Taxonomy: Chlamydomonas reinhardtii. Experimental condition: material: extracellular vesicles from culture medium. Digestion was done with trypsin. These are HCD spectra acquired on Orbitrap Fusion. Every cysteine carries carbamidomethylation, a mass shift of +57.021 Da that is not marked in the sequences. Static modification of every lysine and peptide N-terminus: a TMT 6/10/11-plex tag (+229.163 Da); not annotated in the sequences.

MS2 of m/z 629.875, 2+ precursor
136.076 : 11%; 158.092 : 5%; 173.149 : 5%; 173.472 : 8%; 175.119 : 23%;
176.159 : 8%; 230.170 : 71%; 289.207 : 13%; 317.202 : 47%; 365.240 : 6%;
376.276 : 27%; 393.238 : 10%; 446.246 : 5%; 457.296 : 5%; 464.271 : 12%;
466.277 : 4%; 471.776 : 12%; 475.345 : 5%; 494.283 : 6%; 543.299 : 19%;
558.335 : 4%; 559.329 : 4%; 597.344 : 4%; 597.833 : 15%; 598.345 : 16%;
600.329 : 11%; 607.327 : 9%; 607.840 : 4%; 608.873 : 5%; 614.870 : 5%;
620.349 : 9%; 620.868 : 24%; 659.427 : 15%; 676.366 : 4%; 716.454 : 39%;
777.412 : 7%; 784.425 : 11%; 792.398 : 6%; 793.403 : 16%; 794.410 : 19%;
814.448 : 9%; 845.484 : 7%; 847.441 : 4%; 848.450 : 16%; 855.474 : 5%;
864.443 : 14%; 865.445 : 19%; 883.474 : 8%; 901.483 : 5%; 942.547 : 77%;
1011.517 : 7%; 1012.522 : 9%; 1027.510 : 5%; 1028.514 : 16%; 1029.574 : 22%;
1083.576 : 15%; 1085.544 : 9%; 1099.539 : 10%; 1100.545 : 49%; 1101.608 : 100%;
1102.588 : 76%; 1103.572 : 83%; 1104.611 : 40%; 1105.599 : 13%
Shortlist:
- SPEGPSVK [firm]
Source protein: Brix domain-containing protein (CHLRE_02g095400v5, A0A2K3E1Y3) | Protein positions: 169-176 | Taxon: Chlamydomonas reinhardtii | Precursor neutral mass: 1257.735 Da | Order taken from the database: P5-S6
Fragment assignments:
136.076 : 11% = none; 158.092 : 5% = none; 173.149 : 5% = none; 173.472 : 8% = none; 175.119 : 23% = none;
176.159 : 8% = none; 230.170 : 71% = intact tag; 289.207 : 13% = a_1; 317.202 : 47% = b_1; 365.240 : 6% = none;
376.276 : 27% = y_1; 393.238 : 10% = none; 446.246 : 5% = none; 457.296 : 5% = none; 464.271 : 12% = none;
466.277 : 4% = none; 471.776 : 12% = y_7++; 475.345 : 5% = y_2; 494.283 : 6% = none; 543.299 : 19% = b_3;
558.335 : 4% = none; 559.329 : 4% = none; 597.344 : 4% = none; 597.833 : 15% = none; 598.345 : 16% = none;
600.329 : 11% = none; 607.327 : 9% = none; 607.840 : 4% = none; 608.873 : 5% = none; 614.870 : 5% = none;
620.349 : 9% = none; 620.868 : 24% = parent-H2O++; 659.427 : 15% = y_4; 676.366 : 4% = none; 716.454 : 39% = y_5;
777.412 : 7% = none; 784.425 : 11% = none; 792.398 : 6% = none; 793.403 : 16% = none; 794.410 : 19% = none;
814.448 : 9% = none; 845.484 : 7% = y_6; 847.441 : 4% = none; 848.450 : 16% = none; 855.474 : 5% = a_7;
864.443 : 14% = none; 865.445 : 19% = none; 883.474 : 8% = b_7; 901.483 : 5% = none; 942.547 : 77% = y_7;
1011.517 : 7% = none; 1012.522 : 9% = none; 1027.510 : 5% = none; 1028.514 : 16% = none; 1029.574 : 22% = none;
1083.576 : 15% = none; 1085.544 : 9% = none; 1099.539 : 10% = none; 1100.545 : 49% = none; 1101.608 : 100% = none;
1102.588 : 76% = none; 1103.572 : 83% = none; 1104.611 : 40% = none; 1105.599 : 13% = none